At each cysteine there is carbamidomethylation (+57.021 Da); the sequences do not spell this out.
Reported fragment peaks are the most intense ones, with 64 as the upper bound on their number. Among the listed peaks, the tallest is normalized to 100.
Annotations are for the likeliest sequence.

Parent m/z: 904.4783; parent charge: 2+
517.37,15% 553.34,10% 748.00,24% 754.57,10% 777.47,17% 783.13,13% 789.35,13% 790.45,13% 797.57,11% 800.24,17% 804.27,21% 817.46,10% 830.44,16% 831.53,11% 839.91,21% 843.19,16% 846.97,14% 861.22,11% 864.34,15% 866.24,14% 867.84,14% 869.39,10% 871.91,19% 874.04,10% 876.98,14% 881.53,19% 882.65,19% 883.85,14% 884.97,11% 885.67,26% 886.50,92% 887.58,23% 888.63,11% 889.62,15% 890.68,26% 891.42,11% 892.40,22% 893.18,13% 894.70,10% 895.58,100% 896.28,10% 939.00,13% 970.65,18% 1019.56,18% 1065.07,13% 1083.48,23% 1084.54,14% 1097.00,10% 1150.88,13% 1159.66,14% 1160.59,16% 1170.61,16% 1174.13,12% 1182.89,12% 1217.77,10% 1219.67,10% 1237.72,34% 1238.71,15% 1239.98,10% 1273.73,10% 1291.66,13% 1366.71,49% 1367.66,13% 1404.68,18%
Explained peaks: 517.37: y4, 777.47: y6 +FL, 890.68: y7 +L, 1019.56: y8 +E, 1237.72: y10 +SM, 1366.71: y11 +E, 748.00: y12++ +K, 789.35: b7, 1291.66: b11, 1404.68: b12 +L, 1219.67: y10-H2O, 553.34: b5-H2O, 1160.59: b10-H2O, 1273.73: b11-H2O, 895.58: precursor-H2O++, 1238.71: y10 iso1, 1367.66: y11 iso1
Ranking: {"EAIKESMELFLLQEK": "confident, 99%"}
Calculated monoisotopic mass: 1806.9437 Da
Precursor error: -0.9 ppm
Intensity explained: 35%
Precursor neutral mass: 1806.942 Da

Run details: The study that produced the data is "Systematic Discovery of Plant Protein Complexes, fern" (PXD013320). Sample origin: Ceratopteris richardii. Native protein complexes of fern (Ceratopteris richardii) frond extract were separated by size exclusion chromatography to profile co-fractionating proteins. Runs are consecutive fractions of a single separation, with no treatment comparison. Recorded for this sample: run type: fraction series; material: frond extract; extract: native extract, size exclusion chromatography. Proteins were cut into peptides with trypsin. The instrument used was Orbitrap Fusion. Low-resolution MS/MS; allow 0.5 m/z on fragment masses.